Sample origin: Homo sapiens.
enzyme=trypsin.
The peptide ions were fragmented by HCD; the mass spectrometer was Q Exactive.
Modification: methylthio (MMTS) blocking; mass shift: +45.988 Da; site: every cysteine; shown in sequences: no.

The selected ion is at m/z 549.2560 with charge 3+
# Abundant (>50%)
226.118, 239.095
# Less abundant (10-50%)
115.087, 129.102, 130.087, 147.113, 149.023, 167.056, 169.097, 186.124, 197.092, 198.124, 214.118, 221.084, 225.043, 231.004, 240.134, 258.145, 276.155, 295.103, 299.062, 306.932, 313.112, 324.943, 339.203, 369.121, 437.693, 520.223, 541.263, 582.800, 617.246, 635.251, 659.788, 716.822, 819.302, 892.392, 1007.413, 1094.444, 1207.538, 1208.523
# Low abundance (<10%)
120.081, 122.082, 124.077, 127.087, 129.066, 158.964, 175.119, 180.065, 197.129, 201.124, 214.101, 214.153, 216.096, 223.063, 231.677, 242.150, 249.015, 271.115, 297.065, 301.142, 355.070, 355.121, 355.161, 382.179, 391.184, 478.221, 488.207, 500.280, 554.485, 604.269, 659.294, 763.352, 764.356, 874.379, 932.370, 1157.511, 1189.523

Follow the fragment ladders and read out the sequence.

Neutral mass 1644.746 Da (precursor m/z 549.2560, 3+).

Stepping through the y ions from the C-terminus, beginning from water plus a proton (19.018):
y1 147.113: +128.095 = K
y2 276.155: +129.042 = E
y3 391.184: +115.029 = D
y4 520.223: +129.039 = E
y5 635.251: +115.028 = D
y6 763.352: +128.101 = K
y7 892.392: +129.040 = E
y8 1007.413: +115.021 = D
y9 1094.444: +87.031 = S
y10 1207.538: +113.094 = L/I
MH+ - last y ion: 438.22 = unidentified residues

These singly charged ions give only part of the sequence: <438.22>LSDEKDEDEK. Each L may be isoleucine.

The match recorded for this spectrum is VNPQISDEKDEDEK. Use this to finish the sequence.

VNPQ weighs 438.223, for the gap of 438.22.
The whole peptide comes to 1644.748 Da, against 1644.746 measured.

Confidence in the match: very high, 99%
Fragment matches:
y1-H2O	129.102
y1-NH3	130.087
y1	147.113
a2	186.124
b2-NH3	197.092
b2	214.118
y2-H2O	258.145
y2	276.155
int(PQI)	339.203
y6²⁺	382.179
y3	391.184
y7-H2O²⁺	437.693
y12³⁺	478.221
y4	520.223
int(PQISD)	541.263
y10²⁺	604.269
y5-H2O	617.246
y5	635.251
y11-H2O²⁺	659.294
y11-NH3²⁺	659.788
y12²⁺	716.822
y6	763.352
y7-H2O	874.379
y7	892.392
y8	1007.413
y9	1094.444
y10-H2O	1189.523
y10	1207.538